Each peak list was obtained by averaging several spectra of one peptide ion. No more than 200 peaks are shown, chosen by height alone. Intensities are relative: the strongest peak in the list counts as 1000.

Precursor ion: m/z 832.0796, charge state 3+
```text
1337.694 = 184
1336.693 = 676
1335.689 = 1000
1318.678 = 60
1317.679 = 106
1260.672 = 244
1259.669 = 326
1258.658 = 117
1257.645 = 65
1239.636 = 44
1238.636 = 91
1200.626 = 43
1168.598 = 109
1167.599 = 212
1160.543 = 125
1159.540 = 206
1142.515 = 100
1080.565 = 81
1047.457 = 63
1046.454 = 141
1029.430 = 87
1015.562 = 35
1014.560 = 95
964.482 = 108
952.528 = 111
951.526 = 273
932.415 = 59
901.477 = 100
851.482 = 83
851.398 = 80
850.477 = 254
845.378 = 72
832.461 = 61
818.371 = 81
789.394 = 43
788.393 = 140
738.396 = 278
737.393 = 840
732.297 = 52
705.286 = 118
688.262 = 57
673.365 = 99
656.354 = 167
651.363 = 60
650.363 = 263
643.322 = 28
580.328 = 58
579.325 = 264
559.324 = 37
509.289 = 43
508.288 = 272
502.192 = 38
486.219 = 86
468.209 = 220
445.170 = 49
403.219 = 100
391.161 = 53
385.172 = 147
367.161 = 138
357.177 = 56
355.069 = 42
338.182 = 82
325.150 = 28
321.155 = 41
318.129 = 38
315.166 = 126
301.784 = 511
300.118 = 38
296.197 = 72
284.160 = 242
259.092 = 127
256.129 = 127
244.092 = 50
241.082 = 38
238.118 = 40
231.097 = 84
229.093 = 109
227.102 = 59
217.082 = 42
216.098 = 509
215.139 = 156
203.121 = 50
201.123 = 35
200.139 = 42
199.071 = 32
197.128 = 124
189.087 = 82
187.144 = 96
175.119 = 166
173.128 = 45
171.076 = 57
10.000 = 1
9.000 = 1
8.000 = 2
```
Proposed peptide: TNVSDGMLNNIPASETISAAGIYR
P(correct): 0.99
Modifications: none | Theoretical neutral mass: 2493.2170 Da | Cleavages seen: 18 of 23 | Protein: Sensor histidine kinase HprS (hprS, P76339) | Protein positions: 94-117 | Protein's organism: Escherichia coli | Order not fixed by the main ion series: T1-N2, S4-M7, G21-I22
What each peak is:
mz,ion
173.128,int IS-28
175.119,y1
187.144,int TI-28
189.087,int SE-28
197.128,int TI-18
199.071,b2-17
201.123,int IS
215.139,int TI
216.098,b2
217.082,int SE
229.093,int NN
231.097,int ET
238.118,int PAS-18
256.129,int PAS
300.118,int SET-18
315.166,b3
318.129,int SET
321.155,y2-17
338.182,y2
385.172,b4-17
486.219,int PASET
508.288,y4
509.289,y4 iso1
579.325,y5
580.328,y5 iso1
650.363,y6
651.363,y6 iso1
688.262,b7-17
705.286,b7
737.393,y7
738.396,y7 iso1
818.371,b8
850.477,y8
851.482,y8 iso1
932.415,b9
951.526,y9
952.528,y9 iso1
1029.430,b10-17
1046.454,b10
1047.457,b10 iso1
1080.565,y10
1142.515,b11-17
1159.540,b11
1160.543,b11 iso1
1167.599,y11
1168.598,y11 iso1
1238.636,y12
1239.636,y12 iso1
1317.679,y13-18
1318.678,y13-18 iso1
1335.689,y13
1336.693,y13 iso1
1337.694,y13 iso2

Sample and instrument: The material is from Escherichia coli. Peptide fragmentation: HCD.